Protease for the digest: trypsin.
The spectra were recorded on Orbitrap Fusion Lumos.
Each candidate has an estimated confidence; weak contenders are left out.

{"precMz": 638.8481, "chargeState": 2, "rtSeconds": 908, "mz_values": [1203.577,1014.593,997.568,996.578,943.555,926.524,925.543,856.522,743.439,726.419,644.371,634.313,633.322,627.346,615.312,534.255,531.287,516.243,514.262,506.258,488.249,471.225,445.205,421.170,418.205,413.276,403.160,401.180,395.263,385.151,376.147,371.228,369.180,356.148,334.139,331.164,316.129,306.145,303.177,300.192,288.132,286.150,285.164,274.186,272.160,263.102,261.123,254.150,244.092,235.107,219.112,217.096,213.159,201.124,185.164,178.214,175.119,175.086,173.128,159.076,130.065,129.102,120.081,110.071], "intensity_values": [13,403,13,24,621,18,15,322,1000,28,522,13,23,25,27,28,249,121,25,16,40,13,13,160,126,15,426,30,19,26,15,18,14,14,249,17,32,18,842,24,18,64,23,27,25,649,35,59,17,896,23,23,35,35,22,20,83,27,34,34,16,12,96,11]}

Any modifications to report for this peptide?
None to report.

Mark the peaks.
175.12 y1+ +R, 303.18 y2+ +Q, 418.21 y3+ +D, 531.29 y4+ +L, 644.37 y5+ +L, 743.44 y6+ +V, 856.52 y7+ +I, 943.56 y8+ +S, 1014.59 y9+ +A, 263.10 b2+ +DF, 334.14 b3+ +A, 421.17 b4+ +S, 534.26 b5+ +I, 633.32 b6+ +V, 285.16 y2-H2O+, 286.15 y2-NH3+, 401.18 y3-NH3+, 514.26 y4-NH3+, 627.35 y5-NH3+, 726.42 y6-NH3+, 925.54 y8-H2O+, 926.52 y8-NH3+, 996.58 y9-H2O+, 997.57 y9-NH3+, 316.13 b3-H2O+, 403.16 b4-H2O+, 516.24 b5-H2O+, 615.31 b6-H2O+, 235.11 a2+, 306.15 a3+, 506.26 a5+, 159.08 int. AS, 173.13 int. SI-CO, 185.16 int. IV-CO, 201.12 int. SI, 213.16 int. IV, 219.11 int. FA, 244.09 int. DQ, 254.15 int. ASI-H2O, 272.16 int. ASI, 300.19 int. SIV, 371.23 int. ASIV, 413.28 int. SIVL, 120.08 F immonium

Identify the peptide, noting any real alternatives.
DFASIVLLDQR
Conf.: 0.99
Other possibilities: none